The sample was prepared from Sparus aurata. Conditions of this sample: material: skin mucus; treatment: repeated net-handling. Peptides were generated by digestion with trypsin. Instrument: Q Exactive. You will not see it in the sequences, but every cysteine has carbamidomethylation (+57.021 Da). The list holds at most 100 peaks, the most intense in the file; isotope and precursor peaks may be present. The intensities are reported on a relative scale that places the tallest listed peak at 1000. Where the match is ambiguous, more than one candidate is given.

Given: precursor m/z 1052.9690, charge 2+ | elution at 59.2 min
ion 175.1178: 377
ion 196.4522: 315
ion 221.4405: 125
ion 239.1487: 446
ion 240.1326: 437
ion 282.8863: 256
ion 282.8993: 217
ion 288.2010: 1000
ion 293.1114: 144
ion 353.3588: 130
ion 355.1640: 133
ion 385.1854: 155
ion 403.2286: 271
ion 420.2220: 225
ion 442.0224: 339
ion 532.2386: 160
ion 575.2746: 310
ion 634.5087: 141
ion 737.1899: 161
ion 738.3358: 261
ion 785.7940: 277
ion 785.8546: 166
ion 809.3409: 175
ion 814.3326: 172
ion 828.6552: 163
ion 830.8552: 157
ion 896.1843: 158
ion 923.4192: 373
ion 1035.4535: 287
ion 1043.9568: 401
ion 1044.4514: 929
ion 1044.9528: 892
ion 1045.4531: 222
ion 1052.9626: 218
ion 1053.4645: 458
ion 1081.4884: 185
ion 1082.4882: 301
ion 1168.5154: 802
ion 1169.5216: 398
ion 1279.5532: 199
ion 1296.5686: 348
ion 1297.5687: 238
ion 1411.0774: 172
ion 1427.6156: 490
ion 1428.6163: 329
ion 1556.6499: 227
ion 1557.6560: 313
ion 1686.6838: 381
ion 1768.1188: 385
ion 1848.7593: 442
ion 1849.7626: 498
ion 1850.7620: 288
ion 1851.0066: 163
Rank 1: QKYEEMQSSAGQYGDDLR, high
Modifications: none; Monoisotopic mass: 2103.9167 Da; Bond coverage: 13 of 17; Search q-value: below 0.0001; Neutral mass: 2103.923 Da; Residues the ladder does not order: Q1-K2, S9-A10, G11-Q12, G14-D15
Assignments:
175.1178  y1+
239.1487  b2-H2O+
240.1326  b2-NH3+
288.2010  y2+
293.1114  internal YE
403.2286  y3+
420.2220  b3+
532.2386  b4-NH3+
575.2746  y5+
738.3358  y6+
809.3409  b6+
923.4192  y8+
1043.9568  parent-H2O++
1044.4514  parent-NH3++
1044.9528  parent-NH3++ isotope
1045.4531  parent-NH3++ 2nd isotope
1052.9626  parent++
1053.4645  parent++ isotope
1081.4884  y10+
1168.5154  y11+
1169.5216  y11+ isotope
1279.5532  y12-NH3+
1296.5686  y12+
1297.5687  y12+ isotope
1427.6156  y13+
1428.6163  y13+ isotope
1556.6499  y14+
1557.6560  y14+ isotope
1848.7593  y16+
1849.7626  y16+ isotope
1850.7620  y16+ 2nd isotope